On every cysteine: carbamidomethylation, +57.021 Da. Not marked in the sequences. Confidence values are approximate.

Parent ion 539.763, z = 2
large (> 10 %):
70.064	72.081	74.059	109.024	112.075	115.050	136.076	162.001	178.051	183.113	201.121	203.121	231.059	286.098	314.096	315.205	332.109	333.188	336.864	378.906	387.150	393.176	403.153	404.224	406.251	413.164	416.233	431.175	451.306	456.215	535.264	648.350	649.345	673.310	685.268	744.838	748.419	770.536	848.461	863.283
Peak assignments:
- y3 +TGR, 333.188
- y4 +A, 404.224
- y5 +M, 535.264
- y6 +I, 648.350
- y8 +TV, 848.461
- b2 +DD, 231.059
- b3 +T, 332.109
- b4 +V, 431.175
- b3-H2O, 314.096
- b4-H2O, 413.164
- internal TV-H2O, 183.113
- internal TV, 201.121
- V immonium, 72.081
- T immonium, 74.059
Peptide call: DDTVIMATGR
Estimated probability: 99%
Calculated mass: 1077.5125 Da; Share of listed intensity explained: 55%; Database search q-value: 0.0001; Species: Haloferax mediterranei; Neutral mass: 1077.511 Da

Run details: The sample was taken from Haloferax mediterranei ATCC 33500. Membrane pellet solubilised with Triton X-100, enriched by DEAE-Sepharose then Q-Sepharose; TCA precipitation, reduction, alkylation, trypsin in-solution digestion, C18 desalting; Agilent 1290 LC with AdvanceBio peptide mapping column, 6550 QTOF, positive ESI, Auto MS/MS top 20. The proteins underwent trypsin digestion. Fragmentation was carried out by CID.